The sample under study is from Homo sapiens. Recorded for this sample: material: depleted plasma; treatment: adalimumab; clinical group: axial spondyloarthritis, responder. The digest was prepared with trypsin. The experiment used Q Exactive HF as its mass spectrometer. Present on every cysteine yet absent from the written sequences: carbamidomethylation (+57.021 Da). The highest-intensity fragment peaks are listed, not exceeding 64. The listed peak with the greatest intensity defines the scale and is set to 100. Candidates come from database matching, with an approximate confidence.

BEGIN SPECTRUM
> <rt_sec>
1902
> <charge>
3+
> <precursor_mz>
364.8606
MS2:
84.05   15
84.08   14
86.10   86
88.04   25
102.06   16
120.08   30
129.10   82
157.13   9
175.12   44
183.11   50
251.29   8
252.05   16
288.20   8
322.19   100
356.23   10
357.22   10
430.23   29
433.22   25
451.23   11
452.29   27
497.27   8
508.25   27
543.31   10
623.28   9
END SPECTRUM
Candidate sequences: {"EVKIDGQ[Deamidated]FR": "98%"}
Modified residues: deamidation on Q7
Chemical formula: C48H77N13O16
Mass error: -1.1 ppm
Matched intensity: 66%
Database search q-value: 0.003
Protein's organism: Homo sapiens
Neutral mass: 1091.560 Da
Fragment annotation:
m/z 84.05: imm(E-H2O)
m/z 84.08: imm(K-NH3)
m/z 86.10: imm(L/I)
m/z 88.04: imm(D)
m/z 102.06: a1
m/z 120.08: imm(F)
m/z 175.12: y1
m/z 322.19: y2
m/z 357.22: b3
m/z 433.22: y3-H2O
m/z 451.23: y3
m/z 452.29: b4-H2O
m/z 508.25: y4
m/z 623.28: y5